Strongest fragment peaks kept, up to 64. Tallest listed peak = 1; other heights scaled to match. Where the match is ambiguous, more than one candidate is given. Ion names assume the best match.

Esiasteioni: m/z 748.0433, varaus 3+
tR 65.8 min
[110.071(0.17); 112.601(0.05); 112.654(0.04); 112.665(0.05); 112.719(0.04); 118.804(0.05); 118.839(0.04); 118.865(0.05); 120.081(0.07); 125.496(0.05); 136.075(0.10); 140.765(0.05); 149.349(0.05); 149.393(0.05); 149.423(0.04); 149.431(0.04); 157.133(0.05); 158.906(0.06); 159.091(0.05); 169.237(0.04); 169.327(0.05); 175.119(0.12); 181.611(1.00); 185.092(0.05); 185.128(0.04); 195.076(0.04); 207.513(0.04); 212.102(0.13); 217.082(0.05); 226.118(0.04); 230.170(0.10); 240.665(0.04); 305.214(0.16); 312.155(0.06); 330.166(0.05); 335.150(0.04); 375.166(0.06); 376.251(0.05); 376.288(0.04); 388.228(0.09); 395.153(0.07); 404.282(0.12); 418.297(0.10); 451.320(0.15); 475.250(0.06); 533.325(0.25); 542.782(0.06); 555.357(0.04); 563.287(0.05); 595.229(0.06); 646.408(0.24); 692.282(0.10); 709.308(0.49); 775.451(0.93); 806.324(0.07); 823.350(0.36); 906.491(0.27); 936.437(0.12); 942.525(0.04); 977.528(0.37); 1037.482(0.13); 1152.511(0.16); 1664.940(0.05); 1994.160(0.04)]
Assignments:
- 136.08: imm. Y
- 157.13: int(AI-CO)
- 175.12: y1
- 185.13: int(AI)
- 212.10: int(NP)
- 217.08: int(DT)
- 305.21: whole tag
- 312.16: int(IDT-H2O)
- 330.17: int(IDT)
- 335.15: y2
- 375.17: int(PNY)
- 376.29: a1
- 404.28: b1
- 533.33: b2
- 595.23: y4-NH3
- 646.41: b3
- 692.28: y5-NH3
- 709.31: y5
- 775.45: b4
- 806.32: y6-NH3
- 823.35: y6
- 906.49: b5
- 936.44: y7
- 977.53: b6
- 1037.48: y8
- 1152.51: y9
Peptide call: (+304.21)-VELEMAIDTLNPNYC(+57.02)R [very strong]
Modified residues: a TMTpro tag on the N-terminus and carbamidomethylation on C15 | Precursor error: -0.6 ppm | Share of listed intensity explained: 59% | Bonds covered: 13 of 15 | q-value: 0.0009 | Measured neutral mass: 2241.108 Da

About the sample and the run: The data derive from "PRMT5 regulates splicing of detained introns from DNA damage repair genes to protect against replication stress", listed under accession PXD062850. The biological material was derived from Homo sapiens. Conditions of this sample: material: Merkel cell carcinoma cells. Proteins were digested with trypsin. Run on Orbitrap Eclipse, fragmented with HCD.